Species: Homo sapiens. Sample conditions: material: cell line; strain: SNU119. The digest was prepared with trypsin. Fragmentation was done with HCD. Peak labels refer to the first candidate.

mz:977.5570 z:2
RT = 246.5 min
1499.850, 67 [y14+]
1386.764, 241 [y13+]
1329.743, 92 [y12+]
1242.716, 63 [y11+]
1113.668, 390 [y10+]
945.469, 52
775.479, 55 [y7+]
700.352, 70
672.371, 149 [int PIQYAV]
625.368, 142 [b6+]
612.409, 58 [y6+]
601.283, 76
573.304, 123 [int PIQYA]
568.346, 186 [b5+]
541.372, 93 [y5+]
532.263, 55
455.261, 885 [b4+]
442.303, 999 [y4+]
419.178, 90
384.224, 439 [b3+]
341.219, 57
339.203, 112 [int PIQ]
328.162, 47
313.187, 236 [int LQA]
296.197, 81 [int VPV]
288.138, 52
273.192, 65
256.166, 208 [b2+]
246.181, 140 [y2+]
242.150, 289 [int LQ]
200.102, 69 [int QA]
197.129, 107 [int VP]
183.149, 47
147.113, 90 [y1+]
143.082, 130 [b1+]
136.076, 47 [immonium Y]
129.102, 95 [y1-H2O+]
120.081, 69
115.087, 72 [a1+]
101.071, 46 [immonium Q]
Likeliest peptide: (carb)-VLQALGSEPIQYAVPVVK (very high, 99%)
Modified residues: carbamylation on the N-terminus; Calculated mass: 1953.0935 Da; Precursor error: +3.0 ppm; Protein: Unconventional myosin-Ic (MYO1C, O00159); Protein positions: 910-927; Taxon: Homo sapiens; Order not shown by the fragments: P9-Q11, P15-V16